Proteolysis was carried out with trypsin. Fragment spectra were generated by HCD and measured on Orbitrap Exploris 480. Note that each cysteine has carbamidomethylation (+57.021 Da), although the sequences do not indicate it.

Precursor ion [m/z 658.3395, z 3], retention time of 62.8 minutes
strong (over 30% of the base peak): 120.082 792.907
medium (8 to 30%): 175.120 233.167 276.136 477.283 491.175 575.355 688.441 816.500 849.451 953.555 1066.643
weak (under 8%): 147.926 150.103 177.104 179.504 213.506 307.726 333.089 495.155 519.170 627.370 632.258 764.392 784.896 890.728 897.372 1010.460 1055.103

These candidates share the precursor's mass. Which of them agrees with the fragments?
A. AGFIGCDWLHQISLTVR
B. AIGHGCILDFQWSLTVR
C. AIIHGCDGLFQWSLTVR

A
Matched b and y fragment ions: 11 for A, 2 for B and 2 for C.

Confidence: 0.99
Peak identities: 120.082 imm. F, 175.120 y1, 276.136 b3, 333.089 internal GCD, 477.283 y8++, 519.170 internal GCDW, 575.355 y5, 688.441 y6, 764.392 y12++, 792.907 y13++, 816.500 y7, 849.451 y14++, 953.555 y8, 1066.643 y9